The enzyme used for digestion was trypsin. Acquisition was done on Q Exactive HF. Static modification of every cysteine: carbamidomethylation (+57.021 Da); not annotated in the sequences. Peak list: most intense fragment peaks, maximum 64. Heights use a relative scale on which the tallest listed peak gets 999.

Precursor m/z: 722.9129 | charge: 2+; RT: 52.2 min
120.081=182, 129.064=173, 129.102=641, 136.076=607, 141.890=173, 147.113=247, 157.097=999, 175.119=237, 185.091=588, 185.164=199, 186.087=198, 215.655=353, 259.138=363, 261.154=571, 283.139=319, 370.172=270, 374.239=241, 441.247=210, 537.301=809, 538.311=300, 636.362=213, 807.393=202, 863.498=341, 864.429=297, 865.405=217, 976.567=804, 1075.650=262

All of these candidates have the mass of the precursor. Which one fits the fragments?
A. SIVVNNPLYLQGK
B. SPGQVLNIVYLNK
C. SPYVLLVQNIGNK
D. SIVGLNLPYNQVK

Candidate B. Matched b and y ion counts: 1 for A, 10 for B, 3 for C and 2 for D.

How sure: 0.99
Marked peaks: 129.102 y1-18 | 136.076 immonium Y | 147.113 y1 | 157.097 a2 | 185.091 b2 | 186.087 int(GQ) | 261.154 y2 | 283.139 int(PGQ) | 370.172 b4 | 374.239 y3 | 537.301 y4 | 636.362 y5 | 863.498 y7 | 976.567 y8 | 1075.650 y9